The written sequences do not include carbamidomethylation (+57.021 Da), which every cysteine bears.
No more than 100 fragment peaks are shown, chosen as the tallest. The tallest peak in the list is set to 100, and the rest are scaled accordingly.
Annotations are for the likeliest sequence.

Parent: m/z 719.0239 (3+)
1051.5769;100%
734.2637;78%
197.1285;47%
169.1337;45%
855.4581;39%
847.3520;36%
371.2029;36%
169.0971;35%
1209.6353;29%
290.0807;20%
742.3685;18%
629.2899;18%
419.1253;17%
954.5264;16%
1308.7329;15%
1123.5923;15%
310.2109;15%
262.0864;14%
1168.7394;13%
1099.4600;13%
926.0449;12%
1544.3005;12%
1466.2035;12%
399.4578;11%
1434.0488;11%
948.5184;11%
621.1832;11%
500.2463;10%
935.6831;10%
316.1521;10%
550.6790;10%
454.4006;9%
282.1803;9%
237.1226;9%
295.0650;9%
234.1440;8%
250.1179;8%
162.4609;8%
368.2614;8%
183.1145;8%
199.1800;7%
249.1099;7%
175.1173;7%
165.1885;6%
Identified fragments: 234.1440 -> y2 +SK, 371.2029 -> y3 +H, 500.2463 -> y4 +E, 629.2899 -> y5 +E, 742.3685 -> y6 +L, 855.4581 -> y7 +L, 954.5264 -> y8 +V, 1051.5769 -> y9 +P, 1209.6353 -> y11 +SA, 290.0807 -> b2 +CE, 419.1253 -> b3 +E, 621.1832 -> b5 +SD, 734.2637 -> b6 +L, 847.3520 -> b7 +I, 262.0864 -> a2, 169.0971 -> AP internal, 169.1337 -> PV-CO internal, 197.1285 -> PV internal, 310.2109 -> PVL internal, 316.1521 -> SDL internal
Sequence: CEESDLIVSAPVLLEEHSK
Confidence in the match: near certain, 99%
PTMs: only the fixed ones; Molecular formula: C92H151N23O34S; Monoisotopic mass: 2154.0515 Da; Error: -0.7 ppm; Explained intensity: 71%; Cleavages seen: 14 of 18; Taxon: Helicobacter pylori; Neutral mass: 2154.050 Da; Order taken from the database: C1-E2, S4-D5, S9-A10, S18-K19

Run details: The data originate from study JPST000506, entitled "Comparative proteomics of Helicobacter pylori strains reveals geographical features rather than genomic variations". Sample conditions: organism: Helicobacter pylori. Protease for the digest: trypsin.